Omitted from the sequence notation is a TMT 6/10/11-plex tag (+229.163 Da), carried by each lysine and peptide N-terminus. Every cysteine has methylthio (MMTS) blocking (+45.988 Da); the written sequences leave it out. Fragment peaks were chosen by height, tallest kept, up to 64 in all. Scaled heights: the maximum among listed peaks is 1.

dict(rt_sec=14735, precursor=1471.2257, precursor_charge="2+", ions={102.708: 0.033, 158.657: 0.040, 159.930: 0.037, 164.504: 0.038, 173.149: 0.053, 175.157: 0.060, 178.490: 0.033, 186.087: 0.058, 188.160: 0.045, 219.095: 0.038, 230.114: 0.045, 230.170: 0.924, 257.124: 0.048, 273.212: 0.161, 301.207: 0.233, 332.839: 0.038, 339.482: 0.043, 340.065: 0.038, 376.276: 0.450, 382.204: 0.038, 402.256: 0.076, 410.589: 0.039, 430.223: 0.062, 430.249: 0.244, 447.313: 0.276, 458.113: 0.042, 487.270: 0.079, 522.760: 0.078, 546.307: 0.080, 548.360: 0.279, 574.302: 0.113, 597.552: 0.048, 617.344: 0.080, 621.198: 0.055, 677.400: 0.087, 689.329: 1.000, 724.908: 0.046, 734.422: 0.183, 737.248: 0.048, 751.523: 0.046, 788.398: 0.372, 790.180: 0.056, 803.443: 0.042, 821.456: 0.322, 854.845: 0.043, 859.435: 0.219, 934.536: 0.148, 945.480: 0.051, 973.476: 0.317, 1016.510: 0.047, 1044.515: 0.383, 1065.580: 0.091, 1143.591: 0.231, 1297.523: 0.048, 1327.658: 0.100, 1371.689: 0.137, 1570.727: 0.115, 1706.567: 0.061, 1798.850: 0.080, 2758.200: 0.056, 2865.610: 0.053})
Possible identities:
  AEGSDVANAVLDGADCIMLSGETAK	0.99
Modifications: only the fixed ones | Formula: C116[13C]8H207N29[15N]2O44S3 | Mass error: +2.9 ppm | Share of listed intensity explained: 81% | Bonds covered: 20 of 24 | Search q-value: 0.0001 | Neutral mass: 2940.437 Da | Order not fixed by the main ion series: L11-D12, G13-D15, C16-I17
Peak labels: 689.329 [b5] | 230.170 [whole tag] | 376.276 [y1] | 1044.515 [b9] | 788.398 [b6] | 821.456 [y6] | 973.476 [b8] | 548.360 [y3] | 447.313 [y2] | 430.249 [b2] | 301.207 [b1] | 1143.591 [b10] | 859.435 [b7] | 734.422 [y5] | 273.212 [a1] | 934.536 [y7] | 1371.689 [b12] | 574.302 [b4] | 1327.658 [y10] | 1065.580 [y8] | 677.400 [y4] | 1798.850 [y15] | 546.307 [a4] | 487.270 [b3] | 402.256 [a2] | 186.087 [int AN] | 945.480 [a8] | 257.124 [int ANA] | 803.443 [y6-H2O]

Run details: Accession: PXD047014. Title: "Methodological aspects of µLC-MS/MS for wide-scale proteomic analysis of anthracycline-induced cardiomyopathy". The sample was obtained from Oryctolagus cuniculus. Sample details: strain: New Zealand White; material: left ventricular myocardium; tmt channels: daunorubicin-treated and saline control, 3 animals each. Enzymatic digestion was performed using trypsin. The measurements used Q Exactive as the mass spectrometer and HCD for fragmentation.